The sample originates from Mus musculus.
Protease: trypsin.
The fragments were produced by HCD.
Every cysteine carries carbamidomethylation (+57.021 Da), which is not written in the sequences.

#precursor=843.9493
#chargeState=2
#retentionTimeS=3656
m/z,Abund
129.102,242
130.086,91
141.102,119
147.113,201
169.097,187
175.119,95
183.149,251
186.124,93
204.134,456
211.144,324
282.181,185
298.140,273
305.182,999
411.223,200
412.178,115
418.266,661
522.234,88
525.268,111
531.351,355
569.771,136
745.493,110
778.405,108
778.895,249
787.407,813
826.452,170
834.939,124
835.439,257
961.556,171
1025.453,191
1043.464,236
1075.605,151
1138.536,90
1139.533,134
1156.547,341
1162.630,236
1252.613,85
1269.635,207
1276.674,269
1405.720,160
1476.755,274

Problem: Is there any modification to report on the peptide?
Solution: No, none.

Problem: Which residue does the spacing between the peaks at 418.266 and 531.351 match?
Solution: Delta = 113.085; match: leucine or isoleucine (L/I) (residue mass 113.084).

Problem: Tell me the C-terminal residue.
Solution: That is lysine (K).

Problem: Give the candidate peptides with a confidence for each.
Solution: LPAENSNSETIIITGK
Probability: 0.99

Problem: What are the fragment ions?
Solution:
147.113: y1
204.134: y2
305.182: y3
418.266: y4
531.351: y5
961.556: y9
1075.605: y10
1162.630: y11
1276.674: y12
1405.720: y13
1476.755: y14
787.407: y15²⁺
211.144: b2
282.181: b3
411.223: b4
525.268: b5
1043.464: b10
1156.547: b11
1269.635: b12
129.102: y1-H2O
130.086: y1-NH3
186.124: y2-H2O
778.405: y15-H2O²⁺
778.895: y15-NH3²⁺
1025.453: b10-H2O
1138.536: b11-H2O
1252.613: b12-NH3
183.149: a2
834.939: parent-H2O²⁺
835.439: parent-NH3²⁺
141.102: int(PA-CO)
169.097: int(PA)
298.140: int(PAE)

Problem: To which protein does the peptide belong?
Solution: Vigilin (Hdlbp, Q8VDJ3), residues 617 to 632.

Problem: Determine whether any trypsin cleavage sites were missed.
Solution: None were missed.

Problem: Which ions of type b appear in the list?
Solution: b2, b3, b4, b5, b10, b11 and b12.